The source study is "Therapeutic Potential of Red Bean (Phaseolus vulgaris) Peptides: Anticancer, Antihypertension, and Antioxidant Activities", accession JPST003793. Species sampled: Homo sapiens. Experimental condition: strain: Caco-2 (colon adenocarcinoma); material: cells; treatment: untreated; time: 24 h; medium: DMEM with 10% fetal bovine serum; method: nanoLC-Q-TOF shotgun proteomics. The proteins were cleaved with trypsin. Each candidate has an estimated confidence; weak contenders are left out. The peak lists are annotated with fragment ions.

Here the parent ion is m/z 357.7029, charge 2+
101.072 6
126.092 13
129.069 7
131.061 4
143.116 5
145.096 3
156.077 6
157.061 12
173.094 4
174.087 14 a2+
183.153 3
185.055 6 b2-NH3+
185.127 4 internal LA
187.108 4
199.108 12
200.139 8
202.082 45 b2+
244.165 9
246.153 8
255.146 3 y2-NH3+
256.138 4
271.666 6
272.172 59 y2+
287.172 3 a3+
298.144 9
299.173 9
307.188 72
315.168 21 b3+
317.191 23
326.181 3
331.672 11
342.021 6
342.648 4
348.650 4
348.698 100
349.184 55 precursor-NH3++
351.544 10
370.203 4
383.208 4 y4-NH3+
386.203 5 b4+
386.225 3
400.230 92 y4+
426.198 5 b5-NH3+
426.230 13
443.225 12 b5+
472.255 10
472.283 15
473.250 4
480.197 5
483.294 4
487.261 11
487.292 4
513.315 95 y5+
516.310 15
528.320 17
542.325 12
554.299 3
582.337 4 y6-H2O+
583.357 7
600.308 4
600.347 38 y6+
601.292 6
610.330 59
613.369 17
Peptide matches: {"NSLAGPR": "40%", "NSALGPR": "35%"}
These differ by one swap of neighbours.
Neutral mass: 713.391 Da